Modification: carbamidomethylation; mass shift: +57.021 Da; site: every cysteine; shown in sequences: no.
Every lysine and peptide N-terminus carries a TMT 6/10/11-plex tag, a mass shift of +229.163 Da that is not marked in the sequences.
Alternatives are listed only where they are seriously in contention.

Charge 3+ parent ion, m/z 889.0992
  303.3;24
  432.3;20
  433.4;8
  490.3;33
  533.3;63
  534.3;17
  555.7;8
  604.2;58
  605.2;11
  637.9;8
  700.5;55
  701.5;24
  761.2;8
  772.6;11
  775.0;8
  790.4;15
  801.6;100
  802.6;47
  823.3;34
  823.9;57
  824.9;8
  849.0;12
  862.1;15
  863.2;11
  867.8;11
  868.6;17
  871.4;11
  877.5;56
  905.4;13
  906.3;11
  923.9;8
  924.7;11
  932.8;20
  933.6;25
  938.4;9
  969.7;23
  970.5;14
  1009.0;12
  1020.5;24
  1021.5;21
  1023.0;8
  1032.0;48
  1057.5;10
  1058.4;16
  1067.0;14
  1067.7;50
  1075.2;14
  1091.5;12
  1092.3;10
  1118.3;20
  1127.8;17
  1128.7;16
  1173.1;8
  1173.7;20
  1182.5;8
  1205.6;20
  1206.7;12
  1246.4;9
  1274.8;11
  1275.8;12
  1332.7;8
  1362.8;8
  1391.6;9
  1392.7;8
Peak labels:
- y2, 303.3
- y3, 432.3
- y3 13C, 433.4
- b2, 490.3
- y4, 533.3
- y4 13C, 534.3
- y5, 604.2
- y5 13C, 605.2
- b10++, 637.9
- b4, 700.5
- b4 13C, 701.5
- y6, 790.4
- b5, 801.6
- b5 13C, 802.6
- b14++, 823.9
- y15++, 849.0
- y7, 905.4
- y17-H2O++, 923.9
- y17++, 932.8
- b16++, 938.4
- b7, 969.7
- b7 13C, 970.5
- y8, 1020.5
- b17++, 1032.0
- b18++, 1067.0
- y9, 1091.5
- y9 13C, 1092.3
- b9, 1127.8
- b20++, 1182.5
- y10, 1205.6
- y10 13C, 1206.7
- b21++, 1246.4
- b10, 1274.8
- y12, 1391.6
- y12 13C, 1392.7
Interpretation: IFPITPASAM[+15.9949]GENADDWATEQR
Confidence: very strong
Also possible: -
Monoisotopic mass: 2664.2693 Da
Precursor mass error: +2.4 ppm
Intensity explained: 64%
Cleavages seen: 16 of 21
From protein: Pyruvate:ferredoxin oxidoreductase (PAPYR_12211, A0ABQ8U3W5)
Protein's organism: Paratrimastix pyriformis

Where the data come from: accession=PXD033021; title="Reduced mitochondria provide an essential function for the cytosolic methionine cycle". The sample derives from Paratrimastix pyriformis. Experimental condition: material: cells; tmt channels: differential centrifugation subcellular fractions (LOPIT). Proteins were proteolysed with trypsin. The instrument in this experiment was Orbitrap Fusion; ions were fragmented by CID. Fragment tolerance: 0.5 m/z.